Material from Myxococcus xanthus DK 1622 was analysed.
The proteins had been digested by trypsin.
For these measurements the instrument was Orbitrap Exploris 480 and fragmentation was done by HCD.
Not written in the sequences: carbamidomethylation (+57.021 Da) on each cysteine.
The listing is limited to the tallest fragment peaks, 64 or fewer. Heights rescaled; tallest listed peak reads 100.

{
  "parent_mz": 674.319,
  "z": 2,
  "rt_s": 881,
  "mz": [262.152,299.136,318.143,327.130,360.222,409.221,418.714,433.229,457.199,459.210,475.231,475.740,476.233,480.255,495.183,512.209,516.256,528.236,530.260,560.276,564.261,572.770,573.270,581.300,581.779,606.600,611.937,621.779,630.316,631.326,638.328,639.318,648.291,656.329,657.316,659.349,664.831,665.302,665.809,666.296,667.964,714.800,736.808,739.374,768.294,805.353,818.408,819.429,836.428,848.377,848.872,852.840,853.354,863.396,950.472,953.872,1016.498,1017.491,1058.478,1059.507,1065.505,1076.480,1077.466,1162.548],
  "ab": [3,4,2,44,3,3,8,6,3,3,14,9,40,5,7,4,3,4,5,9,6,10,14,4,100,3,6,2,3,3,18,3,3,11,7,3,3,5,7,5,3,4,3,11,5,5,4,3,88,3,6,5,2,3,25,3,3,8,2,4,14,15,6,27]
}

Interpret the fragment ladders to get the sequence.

Precursor neutral mass is 1346.623 Da (m/z 674.319, charge state 2+).

y-ion series, C-terminus onward, starting at 19.018 (water plus a proton):
y2 262.152: +243.134 = maybe D + K, or R + S; order not shown
y3 409.221: +147.069 = F
y4 480.255: +71.034 = A
y5 581.300: +101.045 = T
y6 638.328: +57.028 = G
y7 739.374: +101.046 = T
y8 836.428: +97.054 = P
y9 950.472: +114.044 = N
y10 1065.505: +115.033 = D
y11 1162.548: +97.043 = P
Step from the final y ion to the whole peptide (MH+): 185.08 = maybe A + N, or G + Q; order not shown

Combined: <185.08>PDNPTGTAF<243.134>. These steps give only the mass of each gap.

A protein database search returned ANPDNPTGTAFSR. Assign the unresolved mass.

AN weighs 185.080, for the gap of 185.08.
SR weighs 243.133, for the gap of 243.134.
Peptide mass: 1346.621 Da (calculated).

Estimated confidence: secure, 99%
Assigned peaks: y11^2 581.779 | y8 836.428 | int(NPD) 327.130 | y11 1162.548 | y9 950.472 | y6 638.328 | y10 1065.505 | y11-NH3^2 573.270 | y7 739.374 | y11-H2O^2 572.770 | y9^2 475.740 | y8^2 418.714 | b5-NH3 495.183 | p-NH3^2 665.809 | y4 480.255 | b5 512.209 | y5 581.300 | y8-H2O 818.408 | y2 262.152 | y3 409.221